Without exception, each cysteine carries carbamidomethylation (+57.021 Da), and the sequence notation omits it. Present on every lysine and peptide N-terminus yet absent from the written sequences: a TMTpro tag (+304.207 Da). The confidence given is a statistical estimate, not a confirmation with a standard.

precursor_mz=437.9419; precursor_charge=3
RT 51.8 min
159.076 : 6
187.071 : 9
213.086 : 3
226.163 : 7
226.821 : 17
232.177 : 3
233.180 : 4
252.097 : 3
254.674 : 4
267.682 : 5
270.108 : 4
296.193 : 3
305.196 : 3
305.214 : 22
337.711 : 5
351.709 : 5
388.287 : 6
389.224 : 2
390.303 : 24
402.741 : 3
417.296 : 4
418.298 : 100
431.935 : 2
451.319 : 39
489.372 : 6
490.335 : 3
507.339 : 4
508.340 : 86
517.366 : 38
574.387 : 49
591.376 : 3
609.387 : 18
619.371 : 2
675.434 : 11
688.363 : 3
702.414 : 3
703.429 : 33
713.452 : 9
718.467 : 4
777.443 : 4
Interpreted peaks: 451.32 [y1+ +K] | 226.16 [y1++] | 508.34 [y2+ +G] | 254.67 [y2++] | 609.39 [y3+ +T] | 305.20 [y3++] | 418.30 [b1+ +L] | 517.37 [b2+ +V] | 574.39 [b3+ +G] | 703.43 [b4+ +E] | 591.38 [y3-H2O+] | 296.19 [y3-H2O++] | 777.44 [y5-H2O+] | 389.22 [y5-H2O++] | 390.30 [a1+] | 489.37 [a2+] | 675.43 [a4+] | 431.94 [parent-H2O+++] | 159.08 [internal TG] | 187.07 [internal GE] | 305.21 [intact tag]
First choice: LVGETGK
Est. probability: 98%
Next best: -
Mods: only the fixed ones; Calculated monoisotopic mass: 1310.8055 Da; Explained intensity: 84%; Bonds covered: 6 of 6; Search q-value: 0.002; Protein: Protein-L-isoaspartate O-methyltransferase (AZI87_00675, A0A162GCT9); Residues the ladder does not order: none

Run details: Cleavage enzyme: trypsin. The peptides were measured on Orbitrap Fusion Lumos.